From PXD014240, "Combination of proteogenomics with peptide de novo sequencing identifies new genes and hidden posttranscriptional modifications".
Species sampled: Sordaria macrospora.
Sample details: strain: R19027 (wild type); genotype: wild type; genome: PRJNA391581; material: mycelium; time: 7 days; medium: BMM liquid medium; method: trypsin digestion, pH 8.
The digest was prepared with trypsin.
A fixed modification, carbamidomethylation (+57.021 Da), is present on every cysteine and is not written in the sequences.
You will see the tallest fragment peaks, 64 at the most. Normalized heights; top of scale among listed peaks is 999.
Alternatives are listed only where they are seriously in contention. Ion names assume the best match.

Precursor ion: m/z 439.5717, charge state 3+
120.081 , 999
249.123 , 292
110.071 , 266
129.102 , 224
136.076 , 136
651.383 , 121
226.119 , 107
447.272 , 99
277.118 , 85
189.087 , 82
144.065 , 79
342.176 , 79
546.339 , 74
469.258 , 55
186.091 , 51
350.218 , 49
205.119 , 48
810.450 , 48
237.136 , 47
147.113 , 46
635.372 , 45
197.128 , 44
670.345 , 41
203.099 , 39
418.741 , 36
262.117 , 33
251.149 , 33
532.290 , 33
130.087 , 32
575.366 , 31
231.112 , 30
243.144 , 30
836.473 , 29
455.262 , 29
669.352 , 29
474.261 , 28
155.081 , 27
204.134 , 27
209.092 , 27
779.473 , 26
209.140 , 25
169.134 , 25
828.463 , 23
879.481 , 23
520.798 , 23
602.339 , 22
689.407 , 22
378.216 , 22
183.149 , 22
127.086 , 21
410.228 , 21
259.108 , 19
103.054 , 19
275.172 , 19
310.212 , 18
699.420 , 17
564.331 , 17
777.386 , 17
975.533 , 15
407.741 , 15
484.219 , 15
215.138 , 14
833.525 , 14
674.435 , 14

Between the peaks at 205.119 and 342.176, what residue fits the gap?
Delta = 137.057; match: histidine (H) (residue mass 137.059).

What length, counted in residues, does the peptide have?
Residues: 11.

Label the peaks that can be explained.
y(2) 205.12; y(3) 342.18; y(4) 455.26; y(6) 651.38; y(7) 779.47; y(8)++ 447.27; y(9)++ 520.80; b(2) 277.12; b(8) 975.53; b(2)-H2O 259.11; a(2) 249.12; int(PV-CO) 169.13; int(PV) 197.13; int(HV-CO) 209.14; int(HV) 237.14; int(NK) 243.14; int(IH) 251.15; int(FN) 262.12; int(PVI) 310.21; int(VIH) 350.22; int(PVIHV) 546.34; immonium H 110.07; immonium F 120.08

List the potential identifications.
FEFNKPVIHVS
Chance of being right: 0.99

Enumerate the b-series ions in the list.
b2 and b8.

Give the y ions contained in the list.
y2, y3, y4, y6, y7, y8 and y9.

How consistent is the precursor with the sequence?
The mass error is +0.6 ppm, as the calculated m/z is 439.5714.